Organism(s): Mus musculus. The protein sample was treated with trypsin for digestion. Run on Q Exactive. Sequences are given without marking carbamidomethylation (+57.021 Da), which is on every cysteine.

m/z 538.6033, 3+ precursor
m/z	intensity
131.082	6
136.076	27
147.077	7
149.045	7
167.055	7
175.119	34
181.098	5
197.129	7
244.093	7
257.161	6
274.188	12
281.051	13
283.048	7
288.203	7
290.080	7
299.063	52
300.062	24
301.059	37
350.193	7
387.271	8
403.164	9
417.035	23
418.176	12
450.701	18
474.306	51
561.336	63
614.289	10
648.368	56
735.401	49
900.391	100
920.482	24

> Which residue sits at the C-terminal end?
Arginine, R.

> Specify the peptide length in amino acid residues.
It has 15 residues.

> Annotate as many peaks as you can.
immonium Y 136.076
y1+ 175.119
y2-NH3+ 257.161
y2+ 274.188
int. CE 290.080
y3+ 387.271
int. CEI 403.164
int. KCE 418.176
y4+ 474.306
y5+ 561.336
y6+ 648.368
y7+ 735.401
y10+ 920.482

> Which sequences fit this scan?
YKCEIGGASSSSIVR (very high)

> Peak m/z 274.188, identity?
It is y2+ at m/z 274.188: the last 2 residues (VR), charge 1+.

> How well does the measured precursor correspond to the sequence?
The theoretical value, m/z 538.6032, yields a relative error of +0.1 ppm.